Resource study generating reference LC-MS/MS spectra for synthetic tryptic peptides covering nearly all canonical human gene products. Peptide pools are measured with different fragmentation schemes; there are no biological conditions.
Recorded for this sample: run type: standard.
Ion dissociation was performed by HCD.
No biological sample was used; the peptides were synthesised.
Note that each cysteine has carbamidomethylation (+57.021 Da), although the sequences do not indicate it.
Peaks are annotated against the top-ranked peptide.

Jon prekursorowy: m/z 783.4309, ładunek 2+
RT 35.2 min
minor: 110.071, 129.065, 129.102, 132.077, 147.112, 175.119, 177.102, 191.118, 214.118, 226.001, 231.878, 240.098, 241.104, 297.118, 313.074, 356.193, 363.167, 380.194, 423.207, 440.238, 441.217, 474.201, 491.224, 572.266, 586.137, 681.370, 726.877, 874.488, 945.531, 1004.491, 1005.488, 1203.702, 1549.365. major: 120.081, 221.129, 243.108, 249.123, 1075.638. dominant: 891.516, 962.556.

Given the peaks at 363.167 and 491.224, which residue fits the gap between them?
The spacing comes out at 128.057. That corresponds to glutamine (Q), residue mass 128.059.

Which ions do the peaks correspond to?
175.119 -> y1 +R, 440.238 -> y3 +HQ, 681.370 -> y5 +IQ, 891.516 -> y7 +PL, 962.556 -> y8 +A, 1075.638 -> y9 +I, 1203.702 -> y10 +Q, 249.123 -> b2 +TF, 363.167 -> b3 +N, 491.224 -> b4 +Q, 423.207 -> y3-NH3, 874.488 -> y7-NH3, 945.531 -> y8-NH3, 474.201 -> b4-NH3, 221.129 -> a2, 243.108 -> internal NQ, 356.193 -> internal NQI, 110.071 -> Imm-H, 120.081 -> Imm-F

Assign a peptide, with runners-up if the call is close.
TFNQIAPLIQHQR
Certainty: secure